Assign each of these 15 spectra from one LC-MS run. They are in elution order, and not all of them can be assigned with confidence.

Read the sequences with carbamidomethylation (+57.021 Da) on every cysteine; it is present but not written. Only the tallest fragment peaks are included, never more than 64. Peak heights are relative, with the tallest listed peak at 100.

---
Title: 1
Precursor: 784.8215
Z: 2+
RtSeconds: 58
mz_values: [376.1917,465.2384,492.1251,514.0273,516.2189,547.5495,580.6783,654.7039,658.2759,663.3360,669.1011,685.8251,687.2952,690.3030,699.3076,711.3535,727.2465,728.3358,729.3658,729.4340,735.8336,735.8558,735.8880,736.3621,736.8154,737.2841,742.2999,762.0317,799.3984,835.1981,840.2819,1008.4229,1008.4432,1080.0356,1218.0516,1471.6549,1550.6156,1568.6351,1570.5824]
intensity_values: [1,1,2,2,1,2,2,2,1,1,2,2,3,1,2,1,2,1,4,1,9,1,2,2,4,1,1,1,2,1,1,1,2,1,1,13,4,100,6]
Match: TRHS(ph)PT(ph)PQQSNR
Confidence in the match: 40%
Also possible: T(ph)RHSPT(ph)PQQSNR (15%); T(ph)RHS(ph)PTPQQSNR (5%)
The peaks do not settle the modification site.
Matched peaks for the first candidate:
- 376.1917: y3+
- 711.3535: y6-H2O+
- 729.3658: y6+
- 735.8336: precursor-H3PO4++
- 742.2999: b6-H3PO4+
- 840.2819: b6+
- 1568.6351: precursor+

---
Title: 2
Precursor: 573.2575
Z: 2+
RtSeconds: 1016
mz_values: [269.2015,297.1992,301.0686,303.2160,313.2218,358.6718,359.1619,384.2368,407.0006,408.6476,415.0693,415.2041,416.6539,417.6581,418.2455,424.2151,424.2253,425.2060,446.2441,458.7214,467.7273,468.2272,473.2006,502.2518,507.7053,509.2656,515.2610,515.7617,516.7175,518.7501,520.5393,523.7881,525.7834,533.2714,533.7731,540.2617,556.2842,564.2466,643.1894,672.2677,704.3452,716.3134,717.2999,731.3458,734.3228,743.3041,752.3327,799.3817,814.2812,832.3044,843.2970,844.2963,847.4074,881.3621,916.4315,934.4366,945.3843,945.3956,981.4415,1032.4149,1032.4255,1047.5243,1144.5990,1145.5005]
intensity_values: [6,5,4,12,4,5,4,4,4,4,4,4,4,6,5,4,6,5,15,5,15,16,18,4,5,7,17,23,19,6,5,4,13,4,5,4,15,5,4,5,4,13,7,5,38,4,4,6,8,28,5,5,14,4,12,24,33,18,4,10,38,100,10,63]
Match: ISICSS(ph)DKR
Confidence in the match: 70%
Also possible: ISICS(ph)SDKR (25%)
The peaks do not settle the modification site.
Organism: Homo sapiens
Matched peaks for the first candidate:
- 303.2160: y2+
- 415.0693: int CSS(ph)
- 416.6539: y6++
- 418.2455: y3+
- 424.2151: y7-H3PO4++
- 467.7273: y8-H3PO4++
- 468.2272: y8-H3PO4++ M+1
- 473.2006: y7++
- 507.7053: y8-H2O++
- 516.7175: y8++
- 564.2466: precursor-H2O++
- 672.2677: y5+
- 734.3228: y6-H3PO4+
- 814.2812: y6-H2O+
- 832.3044: y6+
- 843.2970: b7+
- 844.2963: b7+ M+1
- 847.4074: y7-H3PO4+
- 934.4366: y8-H3PO4+
- 945.3843: y7+
- 1032.4149: y8+
- 1145.5005: precursor+

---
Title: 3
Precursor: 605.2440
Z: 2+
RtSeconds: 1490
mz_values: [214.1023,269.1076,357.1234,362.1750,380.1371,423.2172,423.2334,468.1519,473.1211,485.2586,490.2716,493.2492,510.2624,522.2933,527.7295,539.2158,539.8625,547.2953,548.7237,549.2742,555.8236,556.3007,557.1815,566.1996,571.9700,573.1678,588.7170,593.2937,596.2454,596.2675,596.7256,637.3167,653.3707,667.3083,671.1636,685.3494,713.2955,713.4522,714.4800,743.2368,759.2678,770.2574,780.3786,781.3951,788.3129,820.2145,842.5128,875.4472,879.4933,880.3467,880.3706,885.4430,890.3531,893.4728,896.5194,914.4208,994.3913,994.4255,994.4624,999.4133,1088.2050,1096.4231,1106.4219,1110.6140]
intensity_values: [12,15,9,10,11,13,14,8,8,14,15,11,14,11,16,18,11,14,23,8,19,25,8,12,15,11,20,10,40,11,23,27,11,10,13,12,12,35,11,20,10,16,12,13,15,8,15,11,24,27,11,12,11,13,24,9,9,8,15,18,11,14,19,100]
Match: NTNY(ph)DVFEK
Confidence in the match: 98%
Modifications: phosphorylation on Y4 | Organism: Homo sapiens | Residues the ladder does not order: N1-T2, F7-K9
Matched peaks:
- 423.2172: y3+
- 522.2933: y4+
- 539.2158: y8-H2O++
- 573.1678: b4+
- 596.2454: precursor-H2O++
- 596.7256: precursor-NH3++
- 637.3167: y5+
- 671.1636: b5-NH3+
- 880.3467: y6+
- 994.3913: y7+

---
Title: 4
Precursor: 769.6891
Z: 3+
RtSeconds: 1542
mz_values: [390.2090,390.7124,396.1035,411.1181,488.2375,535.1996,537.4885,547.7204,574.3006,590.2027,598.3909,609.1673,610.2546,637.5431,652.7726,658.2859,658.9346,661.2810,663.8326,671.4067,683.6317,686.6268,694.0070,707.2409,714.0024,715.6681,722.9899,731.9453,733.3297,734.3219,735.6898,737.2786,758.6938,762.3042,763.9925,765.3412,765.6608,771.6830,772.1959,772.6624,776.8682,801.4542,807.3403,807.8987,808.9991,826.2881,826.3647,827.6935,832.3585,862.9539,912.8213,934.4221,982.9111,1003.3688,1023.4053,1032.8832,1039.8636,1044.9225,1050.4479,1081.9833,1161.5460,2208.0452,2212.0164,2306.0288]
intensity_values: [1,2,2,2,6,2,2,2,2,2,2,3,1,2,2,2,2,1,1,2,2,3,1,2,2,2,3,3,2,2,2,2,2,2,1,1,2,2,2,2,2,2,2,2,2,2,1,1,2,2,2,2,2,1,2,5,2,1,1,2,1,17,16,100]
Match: KPESPYGNLCDAPDS(ph)PRPVK
Confidence in the match: 80%
Matched peaks:
- 488.2375: y8++
- 652.7726: y11-NH3++
- 658.2859: b12-NH3++
- 661.2810: y11++
- 807.3403: b15-H3PO4++
- 982.9111: b17++
- 1161.5460: y10+

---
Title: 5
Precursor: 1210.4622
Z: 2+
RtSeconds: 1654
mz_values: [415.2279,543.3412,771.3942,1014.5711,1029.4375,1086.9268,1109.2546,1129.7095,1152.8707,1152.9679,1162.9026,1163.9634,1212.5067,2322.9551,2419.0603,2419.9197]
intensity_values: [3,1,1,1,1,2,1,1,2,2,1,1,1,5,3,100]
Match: CSSSSGGGS(ph)SGDEDGLELDGAPGGGK
Confidence in the match: 10%
Also possible: CSSSSGGGSS(ph)GDEDGLELDGAPGGGK (10%); CSSS(ph)SGGGSSGDEDGLELDGAPGGGK (10%); CSSSS(ph)GGGSSGDEDGLELDGAPGGGK (10%)
The peaks do not settle the modification site.
Matched peaks for the first candidate:
- 415.2279: y5+
- 771.3942: y9+
- 1086.9268: y24++
- 2419.9197: precursor+

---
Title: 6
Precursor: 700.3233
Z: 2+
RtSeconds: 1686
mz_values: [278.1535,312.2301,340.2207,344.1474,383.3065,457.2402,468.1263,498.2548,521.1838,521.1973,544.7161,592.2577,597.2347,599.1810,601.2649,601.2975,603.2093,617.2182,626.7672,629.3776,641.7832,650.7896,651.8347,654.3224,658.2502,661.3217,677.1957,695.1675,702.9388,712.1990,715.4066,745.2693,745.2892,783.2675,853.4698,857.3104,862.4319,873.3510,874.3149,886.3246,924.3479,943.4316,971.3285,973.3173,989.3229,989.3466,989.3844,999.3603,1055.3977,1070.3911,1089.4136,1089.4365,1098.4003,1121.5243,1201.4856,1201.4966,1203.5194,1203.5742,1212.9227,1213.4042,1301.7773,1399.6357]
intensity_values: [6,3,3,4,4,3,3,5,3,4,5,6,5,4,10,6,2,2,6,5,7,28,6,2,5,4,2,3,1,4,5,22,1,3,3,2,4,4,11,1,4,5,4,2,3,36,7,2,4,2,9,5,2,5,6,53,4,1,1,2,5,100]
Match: VVIVDESHY(ph)MK
Confidence in the match: 99%
Modifications: phosphorylation on Y9 | Organism: Homo sapiens | Residues the ladder does not order: M10-K11
Matched peaks:
- 278.1535: y2+
- 312.2301: b3+
- 344.1474: int VDE
- 468.1263: int SHY(ph)
- 521.1838: y3+
- 544.7161: y8++
- 592.2577: y9-H2O++
- 641.7832: y10-H2O++
- 650.7896: y10++
- 658.2502: y4+
- 745.2693: y5+
- 874.3149: y6+
- 971.3285: y7-H2O+
- 989.3466: y7+
- 1070.3911: y8-H2O+
- 1201.4966: y9+
- 1399.6357: precursor+

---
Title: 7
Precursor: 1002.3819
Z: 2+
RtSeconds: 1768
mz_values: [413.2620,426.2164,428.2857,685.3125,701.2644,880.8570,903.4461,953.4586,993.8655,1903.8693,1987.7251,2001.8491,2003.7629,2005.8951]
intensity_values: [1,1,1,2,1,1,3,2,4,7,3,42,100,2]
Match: NDNDSWDY(ph)TKPY(ph)LGR
Confidence in the match: 35%
Also possible: NDNDS(ph)WDYTKPY(ph)LGR (10%); NDNDSWDYT(ph)KPY(ph)LGR (10%)
The peaks do not settle the modification site.
Matched peaks for the first candidate:
- 685.3125: y5+
- 993.8655: precursor-NH3++
- 2003.7629: precursor+

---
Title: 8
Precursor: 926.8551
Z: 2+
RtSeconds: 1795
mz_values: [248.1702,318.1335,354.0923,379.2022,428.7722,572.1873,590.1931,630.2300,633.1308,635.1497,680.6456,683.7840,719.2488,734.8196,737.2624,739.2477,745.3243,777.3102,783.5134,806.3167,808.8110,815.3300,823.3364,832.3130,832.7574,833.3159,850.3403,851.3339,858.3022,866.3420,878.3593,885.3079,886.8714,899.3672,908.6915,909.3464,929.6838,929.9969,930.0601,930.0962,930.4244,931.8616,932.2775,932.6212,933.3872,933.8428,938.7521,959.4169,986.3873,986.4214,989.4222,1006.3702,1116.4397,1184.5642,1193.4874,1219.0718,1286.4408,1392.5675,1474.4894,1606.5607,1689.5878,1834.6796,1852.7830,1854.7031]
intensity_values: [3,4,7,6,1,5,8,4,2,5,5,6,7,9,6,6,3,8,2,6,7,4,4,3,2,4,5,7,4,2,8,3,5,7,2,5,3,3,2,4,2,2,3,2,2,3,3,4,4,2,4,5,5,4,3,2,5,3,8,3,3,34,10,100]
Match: GDQCEFLHEY(ph)DMTK
Confidence in the match: 90%
Modifications: phosphorylation on Y10 | Organism: Homo sapiens | Residues the ladder does not order: G1-C4, H8-E9, Y10-D11, M12-K14
Matched peaks:
- 379.2022: y3+
- 572.1873: b5-H2O+
- 590.1931: b5+
- 719.2488: b6-H2O+
- 737.2624: b6+
- 832.3130: b7-H2O+
- 833.3159: b7-NH3+
- 850.3403: b7+
- 1116.4397: b9+
- 1392.5675: y10+
- 1474.4894: b11+
- 1689.5878: b13-NH3+

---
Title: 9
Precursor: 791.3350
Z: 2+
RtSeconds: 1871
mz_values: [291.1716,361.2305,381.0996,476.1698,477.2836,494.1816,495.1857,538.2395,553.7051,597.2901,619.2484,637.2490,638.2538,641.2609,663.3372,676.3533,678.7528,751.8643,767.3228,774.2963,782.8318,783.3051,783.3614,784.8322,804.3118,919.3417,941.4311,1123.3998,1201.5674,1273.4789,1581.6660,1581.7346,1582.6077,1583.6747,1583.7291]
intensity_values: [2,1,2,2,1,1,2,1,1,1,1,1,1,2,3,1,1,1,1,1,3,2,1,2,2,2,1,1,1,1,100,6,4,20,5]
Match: HY(ph)LFYDGESVSGK
Confidence in the match: 90%
Modifications: phosphorylation on Y2 | Organism: Homo sapiens | Residues the ladder does not order: H1-Y2, G7-V10, S11-K13
Matched peaks:
- 291.1716: y3+
- 381.0996: b2+
- 476.1698: b3-H2O+
- 494.1816: b3+
- 637.2490: b10-H2O++
- 641.2609: b4+
- 663.3372: y7+
- 782.8318: precursor-NH3++
- 804.3118: b5+
- 919.3417: b6+
- 941.4311: y9+
- 1201.5674: y11+
- 1273.4789: b10-H2O+

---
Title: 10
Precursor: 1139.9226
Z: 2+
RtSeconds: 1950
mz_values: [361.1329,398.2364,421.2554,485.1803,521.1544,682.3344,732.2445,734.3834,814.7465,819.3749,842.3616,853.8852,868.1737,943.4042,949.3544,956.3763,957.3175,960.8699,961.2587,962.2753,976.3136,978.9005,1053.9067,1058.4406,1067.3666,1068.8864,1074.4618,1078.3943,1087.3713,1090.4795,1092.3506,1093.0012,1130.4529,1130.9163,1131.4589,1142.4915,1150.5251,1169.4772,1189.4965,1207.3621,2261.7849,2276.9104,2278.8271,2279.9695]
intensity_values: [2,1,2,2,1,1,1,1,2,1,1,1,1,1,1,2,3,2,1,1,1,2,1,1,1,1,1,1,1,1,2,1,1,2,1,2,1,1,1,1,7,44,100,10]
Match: CAECSQY(ph)LDETCTCFVR
Confidence in the match: 75%
Also possible: CAECS(ph)QYLDETCTCFVR (15%)
The peaks do not settle the modification site.
Organism: Homo sapiens
Matched peaks for the first candidate:
- 421.2554: y3+
- 521.1544: b4+
- 682.3344: y5+
- 842.3616: y6+
- 943.4042: y7+
- 961.2587: b7-H2O+
- 1092.3506: b8+
- 1130.9163: precursor-H2O++
- 1169.4772: y9-H2O+
- 1207.3621: b9+
- 2278.8271: precursor+

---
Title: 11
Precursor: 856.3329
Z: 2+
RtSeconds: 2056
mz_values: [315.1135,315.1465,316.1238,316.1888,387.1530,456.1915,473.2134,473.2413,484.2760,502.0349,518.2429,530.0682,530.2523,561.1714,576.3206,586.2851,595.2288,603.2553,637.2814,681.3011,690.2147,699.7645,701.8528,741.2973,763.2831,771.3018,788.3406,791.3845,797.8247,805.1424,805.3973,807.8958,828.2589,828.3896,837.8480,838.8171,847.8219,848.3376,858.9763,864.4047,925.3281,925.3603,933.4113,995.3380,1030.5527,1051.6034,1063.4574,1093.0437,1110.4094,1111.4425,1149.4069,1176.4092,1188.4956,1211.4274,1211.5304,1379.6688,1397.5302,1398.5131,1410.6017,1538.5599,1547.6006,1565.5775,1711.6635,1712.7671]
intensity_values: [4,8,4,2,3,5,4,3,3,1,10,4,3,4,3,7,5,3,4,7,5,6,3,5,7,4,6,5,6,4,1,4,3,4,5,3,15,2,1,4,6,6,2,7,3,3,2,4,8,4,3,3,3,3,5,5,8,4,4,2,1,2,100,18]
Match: WQGETWY(ph)YGPCGK
Confidence in the match: 90%
Also possible: WQGETWYY(ph)GPCGK (5%)
The peaks do not settle the modification site.
Modifications: phosphorylation on Y7 | Organism: Homo sapiens | Residues the ladder does not order: G3-T5, G9-G12
Matched peaks for the first candidate:
- 315.1135: int GPC
- 315.1465: b2+
- 518.2429: y5+
- 681.3011: y6+
- 763.2831: y12++
- 771.3018: b6-NH3+
- 788.3406: b6+
- 847.8219: precursor-NH3++
- 1110.4094: y8+
- 1176.4092: b8-H2O+
- 1397.5302: y11+
- 1565.5775: b12+
- 1711.6635: precursor+

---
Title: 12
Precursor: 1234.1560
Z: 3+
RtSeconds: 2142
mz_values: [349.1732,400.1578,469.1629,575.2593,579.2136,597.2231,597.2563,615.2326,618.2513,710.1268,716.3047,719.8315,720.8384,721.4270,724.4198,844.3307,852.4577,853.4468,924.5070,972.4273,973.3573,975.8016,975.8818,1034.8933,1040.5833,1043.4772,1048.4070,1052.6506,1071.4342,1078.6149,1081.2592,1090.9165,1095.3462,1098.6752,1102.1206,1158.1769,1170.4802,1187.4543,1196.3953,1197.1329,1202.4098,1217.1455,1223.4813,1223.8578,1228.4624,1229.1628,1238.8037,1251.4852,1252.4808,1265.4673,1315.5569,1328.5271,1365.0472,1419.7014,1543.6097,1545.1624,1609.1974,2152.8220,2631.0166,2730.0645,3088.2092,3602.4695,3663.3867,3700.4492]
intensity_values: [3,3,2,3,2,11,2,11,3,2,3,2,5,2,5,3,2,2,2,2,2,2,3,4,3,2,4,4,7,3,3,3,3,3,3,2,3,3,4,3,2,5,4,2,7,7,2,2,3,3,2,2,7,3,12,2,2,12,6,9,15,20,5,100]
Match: (pyro)-QGSGSSQPMEVQEGYGFGSGDDPY(ph)SS(ph)AEPHVSGVK
Confidence in the match: 15%
Also possible: (pyro)-QGSGSSQPMEVQEGYGFGSGDDPY(ph)S(ph)SAEPHVSGVK (10%); (pyro)-QGSGSSQPMEVQEGY(ph)GFGSGDDPY(ph)SSAEPHVSGVK (10%); (pyro)-QGSGSSQPMEVQEGYGFGS(ph)GDDPY(ph)SSAEPHVSGVK (10%)
The peaks do not settle the modification site.
Matched peaks for the first candidate:
- 469.1629: b6-H2O+
- 597.2231: b7-H2O+
- 615.2326: b7+
- 852.4577: y8+
- 1048.4070: y19++
- 1071.4342: b11+
- 1228.4624: precursor-NH3+++
- 1251.4852: y23++
- 1328.5271: b13+
- 1365.0472: y25++
- 1543.6097: y28++
- 2152.8220: y20+
- 3700.4492: precursor+

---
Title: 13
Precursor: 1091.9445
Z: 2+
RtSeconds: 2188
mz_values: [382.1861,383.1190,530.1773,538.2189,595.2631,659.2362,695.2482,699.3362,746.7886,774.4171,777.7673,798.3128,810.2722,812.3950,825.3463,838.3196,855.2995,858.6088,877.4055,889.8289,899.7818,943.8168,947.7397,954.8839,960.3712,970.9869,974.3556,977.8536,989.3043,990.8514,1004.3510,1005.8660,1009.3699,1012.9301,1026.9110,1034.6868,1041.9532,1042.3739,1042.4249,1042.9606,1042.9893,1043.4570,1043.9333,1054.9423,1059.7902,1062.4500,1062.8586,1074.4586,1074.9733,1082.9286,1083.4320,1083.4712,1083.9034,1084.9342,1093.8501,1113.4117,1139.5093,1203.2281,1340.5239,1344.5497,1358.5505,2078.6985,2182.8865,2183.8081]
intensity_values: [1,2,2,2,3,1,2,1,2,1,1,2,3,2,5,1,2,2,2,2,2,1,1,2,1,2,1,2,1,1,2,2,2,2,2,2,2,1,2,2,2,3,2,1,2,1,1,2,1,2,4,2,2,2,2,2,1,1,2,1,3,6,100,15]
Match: ESDSEFDSFSQVTES(ph)PVGR
Confidence in the match: 90%
Modifications: phosphorylation on S15 | Organism: Homo sapiens | Residues the ladder does not order: E1-F6, S8-F9, S10-V12, T13-E14, S15-R19
Matched peaks:
- 530.1773: b5-H2O+
- 595.2631: y5+
- 695.2482: b6+
- 810.2722: b7+
- 825.3463: y7+
- 877.4055: y16-H3PO4++
- 1042.9606: precursor-H3PO4++
- 1043.4570: precursor-H3PO4++ M+1
- 1082.9286: precursor-H2O++
- 1083.4320: precursor-NH3++
- 1113.4117: b10-H2O+
- 1139.5093: y10+
- 1340.5239: b12-H2O+
- 1358.5505: b12+
- 2182.8865: precursor+

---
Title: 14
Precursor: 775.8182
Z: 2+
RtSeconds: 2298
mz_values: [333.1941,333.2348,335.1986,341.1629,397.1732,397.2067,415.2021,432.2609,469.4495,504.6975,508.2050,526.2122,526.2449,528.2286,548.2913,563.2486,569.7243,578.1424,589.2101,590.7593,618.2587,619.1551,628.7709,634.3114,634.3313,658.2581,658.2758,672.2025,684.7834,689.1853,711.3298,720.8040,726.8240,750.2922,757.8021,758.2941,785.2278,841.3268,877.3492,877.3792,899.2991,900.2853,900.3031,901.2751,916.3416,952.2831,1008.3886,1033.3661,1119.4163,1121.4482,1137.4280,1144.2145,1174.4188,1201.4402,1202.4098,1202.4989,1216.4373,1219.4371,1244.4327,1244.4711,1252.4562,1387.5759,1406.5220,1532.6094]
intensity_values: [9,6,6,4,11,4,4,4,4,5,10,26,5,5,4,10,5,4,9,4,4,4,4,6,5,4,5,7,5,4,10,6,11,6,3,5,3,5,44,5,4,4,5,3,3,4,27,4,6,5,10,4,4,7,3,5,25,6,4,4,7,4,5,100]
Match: QGLDEMY(ph)SDVWK
Confidence in the match: 99%
Modifications: phosphorylation on Y7 | Organism: Homo sapiens | Residues the ladder does not order: Q1-L3, S8-D9, W11-K12
Matched peaks:
- 333.1941: y2+
- 397.1732: b4-NH3+
- 432.2609: y3+
- 504.6975: y7++
- 526.2122: b5-NH3+
- 634.3114: y5+
- 726.8240: precursor-H3PO4++
- 877.3492: y6+
- 899.2991: b7-H2O+
- 900.2853: b7-NH3+
- 900.3031: b7-H2O+ M+1
- 1008.3886: y7+
- 1119.4163: y8-H2O+
- 1137.4280: y8+
- 1252.4562: y9+

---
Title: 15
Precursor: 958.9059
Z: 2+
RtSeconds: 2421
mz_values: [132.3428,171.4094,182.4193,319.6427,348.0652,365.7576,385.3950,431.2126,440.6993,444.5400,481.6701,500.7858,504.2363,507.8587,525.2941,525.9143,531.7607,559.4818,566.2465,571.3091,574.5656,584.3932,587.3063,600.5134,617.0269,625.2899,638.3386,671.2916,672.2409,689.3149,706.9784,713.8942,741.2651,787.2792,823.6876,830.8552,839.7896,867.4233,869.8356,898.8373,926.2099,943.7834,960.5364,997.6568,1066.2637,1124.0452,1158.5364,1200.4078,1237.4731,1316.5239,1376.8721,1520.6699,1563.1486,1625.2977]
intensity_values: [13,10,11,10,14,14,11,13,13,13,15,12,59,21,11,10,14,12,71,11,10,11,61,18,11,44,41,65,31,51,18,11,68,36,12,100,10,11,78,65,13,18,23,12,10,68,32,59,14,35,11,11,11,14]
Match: QETELSPEMISS(ph)GSWR
Confidence in the match: 30%
Also possible: QETELSPEMISSGS(ph)WR (20%); QETELSPEMIS(ph)SGSWR (5%)
The peaks do not settle the modification site.
Matched peaks for the first candidate:
- 671.2916: b6-NH3+
- 672.2409: y5+
- 741.2651: y6-H2O+
- 1158.5364: b10+
- 1316.5239: y11+

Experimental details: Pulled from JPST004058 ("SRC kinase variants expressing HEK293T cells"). The origin of the sample is Homo sapiens. Sample conditions: strain: HEK293T; material: cell lysate; extract: TiO2 phosphopeptide enrichment. Protease used: trypsin.